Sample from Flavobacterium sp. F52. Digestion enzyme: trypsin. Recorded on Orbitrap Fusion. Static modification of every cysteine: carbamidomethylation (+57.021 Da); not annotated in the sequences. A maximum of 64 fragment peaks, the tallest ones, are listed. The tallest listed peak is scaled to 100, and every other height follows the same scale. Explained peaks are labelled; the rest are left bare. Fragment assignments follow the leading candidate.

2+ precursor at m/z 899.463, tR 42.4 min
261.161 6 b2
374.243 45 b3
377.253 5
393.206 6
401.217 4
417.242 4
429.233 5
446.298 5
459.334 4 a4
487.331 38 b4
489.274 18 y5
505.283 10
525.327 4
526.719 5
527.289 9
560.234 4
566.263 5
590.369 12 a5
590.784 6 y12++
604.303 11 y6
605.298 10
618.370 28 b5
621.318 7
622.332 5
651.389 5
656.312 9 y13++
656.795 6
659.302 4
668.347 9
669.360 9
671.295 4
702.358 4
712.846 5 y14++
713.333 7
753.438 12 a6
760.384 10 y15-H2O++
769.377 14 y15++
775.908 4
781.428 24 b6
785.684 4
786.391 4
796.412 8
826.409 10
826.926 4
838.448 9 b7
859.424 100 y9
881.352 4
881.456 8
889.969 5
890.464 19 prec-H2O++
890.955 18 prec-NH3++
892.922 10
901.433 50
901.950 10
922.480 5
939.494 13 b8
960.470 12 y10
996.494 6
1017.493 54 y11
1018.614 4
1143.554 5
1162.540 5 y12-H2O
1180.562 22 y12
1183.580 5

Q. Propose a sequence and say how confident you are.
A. FLLLMYGTPGTN[Deamidated]SGAVR 98%